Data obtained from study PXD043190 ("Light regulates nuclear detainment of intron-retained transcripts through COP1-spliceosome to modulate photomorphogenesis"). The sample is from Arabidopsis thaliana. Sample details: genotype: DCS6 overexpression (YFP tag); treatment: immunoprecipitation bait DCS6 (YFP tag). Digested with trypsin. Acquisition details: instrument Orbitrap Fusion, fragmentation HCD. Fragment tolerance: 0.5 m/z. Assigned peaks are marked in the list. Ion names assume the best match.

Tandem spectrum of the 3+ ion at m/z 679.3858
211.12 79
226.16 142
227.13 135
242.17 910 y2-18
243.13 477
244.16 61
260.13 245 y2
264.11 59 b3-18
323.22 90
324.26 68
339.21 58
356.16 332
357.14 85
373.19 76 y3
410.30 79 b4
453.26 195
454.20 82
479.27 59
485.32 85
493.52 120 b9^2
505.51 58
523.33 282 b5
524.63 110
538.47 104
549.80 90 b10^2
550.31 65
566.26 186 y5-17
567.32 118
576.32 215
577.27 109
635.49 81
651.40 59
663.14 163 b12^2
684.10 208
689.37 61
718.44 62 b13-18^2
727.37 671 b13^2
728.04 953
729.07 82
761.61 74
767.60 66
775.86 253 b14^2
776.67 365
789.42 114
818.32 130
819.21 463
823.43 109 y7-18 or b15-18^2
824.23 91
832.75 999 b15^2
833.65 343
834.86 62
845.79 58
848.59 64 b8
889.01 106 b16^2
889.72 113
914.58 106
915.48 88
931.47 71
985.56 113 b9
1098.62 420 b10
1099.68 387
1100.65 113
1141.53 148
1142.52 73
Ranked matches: {"SPPKIPEVHIPEEPILQL": "weak, 50%", "SPPKIPEVHIPEEPLLQL": "weak, 50%"}
Mass alone cannot separate the I and L versions.